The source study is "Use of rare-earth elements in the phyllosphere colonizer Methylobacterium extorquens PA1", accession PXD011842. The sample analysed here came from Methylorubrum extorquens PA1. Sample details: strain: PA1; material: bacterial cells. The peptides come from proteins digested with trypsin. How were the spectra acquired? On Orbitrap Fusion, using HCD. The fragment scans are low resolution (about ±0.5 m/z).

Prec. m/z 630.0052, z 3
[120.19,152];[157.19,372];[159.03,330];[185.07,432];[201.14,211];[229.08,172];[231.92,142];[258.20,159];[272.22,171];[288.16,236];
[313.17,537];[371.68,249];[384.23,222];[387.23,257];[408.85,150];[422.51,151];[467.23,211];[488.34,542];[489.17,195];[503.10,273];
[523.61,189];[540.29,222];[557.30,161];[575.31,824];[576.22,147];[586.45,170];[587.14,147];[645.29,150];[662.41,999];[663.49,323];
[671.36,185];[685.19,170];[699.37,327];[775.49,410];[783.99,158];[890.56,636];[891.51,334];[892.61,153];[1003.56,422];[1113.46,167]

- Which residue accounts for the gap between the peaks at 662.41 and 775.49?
  Delta = 113.08; match: leucine or isoleucine (L/I) (residue mass 113.08).

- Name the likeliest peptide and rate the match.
  1. ALQAMLAWLDLSSAELR (99%)

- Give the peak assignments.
  157.19 a2 or y1-H2O; 159.03 immonium W; 185.07 b2; 258.20 b5²⁺; 288.16 y2; 313.17 b3; 384.23 b4; 488.34 y4; 489.17 y4 isotope; 557.30 b10²⁺ or y5-H2O; 575.31 y5; 576.22 y5 isotope; 586.45 y10-H2O²⁺; 645.29 y6-NH3; 662.41 y6; 663.49 y6 isotope; 671.36 a7; 699.37 b7; 775.49 y7; 890.56 y8; 891.51 y8 isotope; 1003.56 y9; 1113.46 b10

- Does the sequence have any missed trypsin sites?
  It has none.

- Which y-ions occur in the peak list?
  y2, y4, y5, y6, y7, y8 and y9.

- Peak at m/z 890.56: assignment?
  Ion: y8. m/z: 890.56. Corresponds to the last 8 residues (DLSSAELR), charge 1+.

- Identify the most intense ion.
  The ion y6 accounts for m/z 662.41: the last 6 residues (SSAELR), charge 1+.